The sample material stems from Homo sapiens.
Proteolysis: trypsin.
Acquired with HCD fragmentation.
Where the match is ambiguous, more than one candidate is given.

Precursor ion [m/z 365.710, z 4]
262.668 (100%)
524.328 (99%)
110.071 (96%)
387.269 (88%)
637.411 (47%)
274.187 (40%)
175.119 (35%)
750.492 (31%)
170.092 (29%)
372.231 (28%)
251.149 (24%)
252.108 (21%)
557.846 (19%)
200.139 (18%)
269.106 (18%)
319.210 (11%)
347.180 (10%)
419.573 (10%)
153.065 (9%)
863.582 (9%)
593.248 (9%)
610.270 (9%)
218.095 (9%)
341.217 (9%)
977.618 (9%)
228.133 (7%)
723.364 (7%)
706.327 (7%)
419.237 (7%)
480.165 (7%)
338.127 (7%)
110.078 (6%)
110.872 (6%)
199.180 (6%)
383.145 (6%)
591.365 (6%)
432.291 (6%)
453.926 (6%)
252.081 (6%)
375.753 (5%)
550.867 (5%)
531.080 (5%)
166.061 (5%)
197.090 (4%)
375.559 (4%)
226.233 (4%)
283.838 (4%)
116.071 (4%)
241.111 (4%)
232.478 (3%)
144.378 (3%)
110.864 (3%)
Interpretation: VN[Deamidated]MHNLLIHLVR - high; else VNMHNLLIHLVR isolated at M+1 - very low; else VNMHN[Deamidated]LLIHLVR - very low
Modifications: deamidation on N2
Bonds covered: 9 of 11
Protein match: Coiled-coil domain-containing protein 183 (CCDC183, Q5T5S1)
Residues: 104-115
Species: Homo sapiens
Precursor neutral mass: 1458.811 Da
Residues whose order the peaks leave open: V1-M3
Ions assigned, taking the likeliest candidate:
262.668 (100%) y4^2
524.328 (99%) y4
110.071 (96%) H immonium
387.269 (88%) y3
637.411 (47%) y5
274.187 (40%) y2
175.119 (35%) y1
750.492 (31%) y6
170.092 (29%) ?
372.231 (28%) y9^3
251.149 (24%) IH internal
252.108 (21%) HN internal
557.846 (19%) y9^2
200.139 (18%) NL-CO internal
269.106 (18%) MH internal
319.210 (11%) y5^2
347.180 (10%) ?
419.573 (10%) ?
153.065 (9%) ?
863.582 (9%) y7
593.248 (9%) ?
610.270 (9%) ?
218.095 (9%) ?
341.217 (9%) NLL internal
977.618 (9%) y8
228.133 (7%) NL internal
723.364 (7%) ?
706.327 (7%) ?
419.237 (7%) ?
480.165 (7%) ?
338.127 (7%) ?
110.078 (6%) ?
110.872 (6%) ?
199.180 (6%) ?
383.145 (6%) MHN internal
591.365 (6%) ?
432.291 (6%) y7^2
453.926 (6%) ?
252.081 (6%) ?
375.753 (5%) y6^2
550.867 (5%) ?
531.080 (5%) ?
166.061 (5%) ?
197.090 (4%) b2-H2O
375.559 (4%) ?
226.233 (4%) ?
283.838 (4%) ?
116.071 (4%) ?
241.111 (4%) MH-CO internal
232.478 (3%) ?
144.378 (3%) ?
110.864 (3%) ?